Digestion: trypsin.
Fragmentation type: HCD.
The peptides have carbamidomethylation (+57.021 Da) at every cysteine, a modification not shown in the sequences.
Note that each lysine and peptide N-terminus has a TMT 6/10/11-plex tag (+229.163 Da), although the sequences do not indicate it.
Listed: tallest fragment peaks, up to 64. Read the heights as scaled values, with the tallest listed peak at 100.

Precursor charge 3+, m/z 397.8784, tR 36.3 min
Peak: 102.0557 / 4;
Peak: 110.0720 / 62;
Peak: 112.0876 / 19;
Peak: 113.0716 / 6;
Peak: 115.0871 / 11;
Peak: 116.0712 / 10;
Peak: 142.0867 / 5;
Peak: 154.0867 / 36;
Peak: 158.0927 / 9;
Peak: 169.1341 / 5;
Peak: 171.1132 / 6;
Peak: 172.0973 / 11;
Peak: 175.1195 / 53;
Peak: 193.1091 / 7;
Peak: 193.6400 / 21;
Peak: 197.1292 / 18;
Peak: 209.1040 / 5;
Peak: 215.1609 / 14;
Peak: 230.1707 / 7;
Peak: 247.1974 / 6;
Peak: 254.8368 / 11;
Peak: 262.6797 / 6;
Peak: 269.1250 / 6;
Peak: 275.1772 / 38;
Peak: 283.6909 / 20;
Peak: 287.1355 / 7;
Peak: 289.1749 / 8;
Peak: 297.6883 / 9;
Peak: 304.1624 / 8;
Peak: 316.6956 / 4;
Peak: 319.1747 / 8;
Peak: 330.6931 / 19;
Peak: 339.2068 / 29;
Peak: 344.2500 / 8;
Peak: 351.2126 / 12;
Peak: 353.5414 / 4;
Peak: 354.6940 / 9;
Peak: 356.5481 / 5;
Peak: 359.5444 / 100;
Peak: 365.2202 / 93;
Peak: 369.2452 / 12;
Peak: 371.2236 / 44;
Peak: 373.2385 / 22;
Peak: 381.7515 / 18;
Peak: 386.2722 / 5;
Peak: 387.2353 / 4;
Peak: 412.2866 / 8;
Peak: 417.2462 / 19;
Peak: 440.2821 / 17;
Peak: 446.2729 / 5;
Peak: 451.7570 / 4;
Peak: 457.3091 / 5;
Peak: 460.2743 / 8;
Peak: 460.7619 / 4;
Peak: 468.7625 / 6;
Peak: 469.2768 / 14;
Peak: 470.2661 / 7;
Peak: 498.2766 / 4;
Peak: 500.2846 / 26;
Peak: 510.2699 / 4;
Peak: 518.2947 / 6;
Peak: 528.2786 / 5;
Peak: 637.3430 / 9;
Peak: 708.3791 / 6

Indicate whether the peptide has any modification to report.
Yes, it carries phosphorylation on T4.

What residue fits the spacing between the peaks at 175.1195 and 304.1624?
Peak-to-peak difference 129.0429; matches glutamate (E), residue mass 129.0426.

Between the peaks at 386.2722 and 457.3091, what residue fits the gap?
The gap amounts to 71.0369; the matching residue is alanine (A) at residue mass 71.0371.

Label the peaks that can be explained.
mz,ion
102.0557,immonium E
110.0720,immonium H
112.0876,immonium R-NH3
158.0927,y1-NH3
175.1195,y1
193.6400,b1++
209.1040,internal AH
230.1707,tag ion
287.1355,y2-NH3
289.1749,b3-NH3++
297.6883,b3++
304.1624,y2
319.1747,y5-H3PO4++
339.2068,b4-H3PO4++
354.6940,y6-H3PO4++
365.2202,p-H3PO4+++
386.2722,b1
417.2462,y3
440.2821,b2-NH3
457.3091,b2
460.2743,b6-H3PO4++
500.2846,y4-H3PO4
637.3430,y5-H3PO4
708.3791,y6-H3PO4

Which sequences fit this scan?
1) RAHT(ph)LER: 99%